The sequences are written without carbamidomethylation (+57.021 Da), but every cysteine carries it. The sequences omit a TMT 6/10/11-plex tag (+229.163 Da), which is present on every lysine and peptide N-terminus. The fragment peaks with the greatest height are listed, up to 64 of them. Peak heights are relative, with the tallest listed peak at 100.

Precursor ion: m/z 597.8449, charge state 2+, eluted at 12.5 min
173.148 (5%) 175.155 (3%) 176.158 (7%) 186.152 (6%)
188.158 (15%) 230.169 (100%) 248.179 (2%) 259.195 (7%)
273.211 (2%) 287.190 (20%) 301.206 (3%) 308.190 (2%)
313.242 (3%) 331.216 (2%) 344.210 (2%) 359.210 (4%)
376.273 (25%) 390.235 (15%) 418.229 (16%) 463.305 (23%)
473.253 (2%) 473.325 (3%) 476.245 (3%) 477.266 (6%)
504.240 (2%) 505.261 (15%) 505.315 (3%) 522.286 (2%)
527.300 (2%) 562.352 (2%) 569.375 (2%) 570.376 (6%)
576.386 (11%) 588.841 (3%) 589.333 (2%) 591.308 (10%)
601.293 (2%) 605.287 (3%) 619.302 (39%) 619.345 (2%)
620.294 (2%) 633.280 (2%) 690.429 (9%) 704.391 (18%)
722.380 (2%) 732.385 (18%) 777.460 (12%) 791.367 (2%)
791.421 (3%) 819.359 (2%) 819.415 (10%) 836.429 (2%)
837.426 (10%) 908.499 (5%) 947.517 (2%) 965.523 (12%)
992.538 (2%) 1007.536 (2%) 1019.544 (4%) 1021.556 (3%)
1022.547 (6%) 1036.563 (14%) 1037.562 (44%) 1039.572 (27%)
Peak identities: y1 at 376.273, y2 at 463.305, y3 at 576.386, y4 at 690.429, y5 at 777.460, y6 at 908.499, b1 at 287.190, b2 at 418.229, b3 at 505.261, b4 at 619.302, b5 at 732.385, b6 at 819.415, b4-H2O at 601.293, a1 at 259.195, a2 at 390.235, a3 at 477.266, a4 at 591.308, a5 at 704.391, a6 at 791.421, precursor-H2O(2+) at 588.841, precursor-NH3(2+) at 589.333, whole tag at 230.169
Matches:
1) GMSNLSK, probability 99%
Modifications: only the fixed ones; Elemental formula: C45[13C]8H93N11[15N]2O15S; Monoisotopic mass: 1193.6844 Da; Error: -7.6 ppm; Intensity explained: 62%; Measured neutral mass: 1193.675 Da; Order not shown by the fragments: none

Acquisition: Proteolysis: trypsin. For these spectra the fragmentation method was HCD.